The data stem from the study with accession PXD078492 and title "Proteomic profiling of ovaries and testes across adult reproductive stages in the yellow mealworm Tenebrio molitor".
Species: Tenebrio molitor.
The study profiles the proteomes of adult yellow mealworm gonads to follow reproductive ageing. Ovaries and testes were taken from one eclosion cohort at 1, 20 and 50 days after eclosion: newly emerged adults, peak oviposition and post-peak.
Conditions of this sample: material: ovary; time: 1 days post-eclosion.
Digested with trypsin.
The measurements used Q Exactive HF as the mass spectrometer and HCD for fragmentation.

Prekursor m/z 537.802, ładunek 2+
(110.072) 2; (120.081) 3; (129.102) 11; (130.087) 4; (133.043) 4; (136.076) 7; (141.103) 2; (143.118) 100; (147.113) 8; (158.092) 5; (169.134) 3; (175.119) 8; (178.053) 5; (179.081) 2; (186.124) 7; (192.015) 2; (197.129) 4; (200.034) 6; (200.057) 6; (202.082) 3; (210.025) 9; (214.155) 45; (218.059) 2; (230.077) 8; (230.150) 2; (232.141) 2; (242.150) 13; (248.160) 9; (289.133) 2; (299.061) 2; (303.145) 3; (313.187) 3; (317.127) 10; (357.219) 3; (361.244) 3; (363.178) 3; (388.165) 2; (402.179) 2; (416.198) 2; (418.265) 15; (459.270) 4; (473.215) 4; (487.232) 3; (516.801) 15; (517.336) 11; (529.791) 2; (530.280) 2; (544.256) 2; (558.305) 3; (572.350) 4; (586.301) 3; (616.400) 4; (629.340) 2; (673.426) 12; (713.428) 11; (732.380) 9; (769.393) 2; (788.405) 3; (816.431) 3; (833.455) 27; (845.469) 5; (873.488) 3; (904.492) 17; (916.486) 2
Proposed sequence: [+57.0215]-LAC[+57.0215]GVVGITK (prob. 85%)
Molecular formula: C46H83N13O14S
Calculated monoisotopic mass: 1073.5903 Da
Matched intensity: 64%
Bond coverage: 9 of 9
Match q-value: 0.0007
From protein: Superoxide dismutase [Cu-Zn] (A0A076G467)
Protein positions: 143-152
Measured neutral mass: 1073.589 Da
Peak assignments: a(1) 143.118 | a(2) 214.155 | y(8) 833.455 | y(9) 904.492 | y(4) 418.265 | b(2) 242.150 | y(7) 673.426 | y(1)-H2O 129.102 | y(5) 517.336 | internal-C[+57.0215]GV 317.127 | y(2) 248.160 | y(1) 147.113 | imm(C(cam)) 133.043 | y(1)-NH3 130.087 | y(6) 616.400 | y(3) 361.244 | y(8)-NH3 816.431 | internal-GVVG 313.187 | y(2)-H2O 230.150 | internal-AC[+57.0215]GV 388.165 | internal-C[+57.0215]G 218.059 | internal-C[+57.0215]GVV 416.198 | b(3) 402.179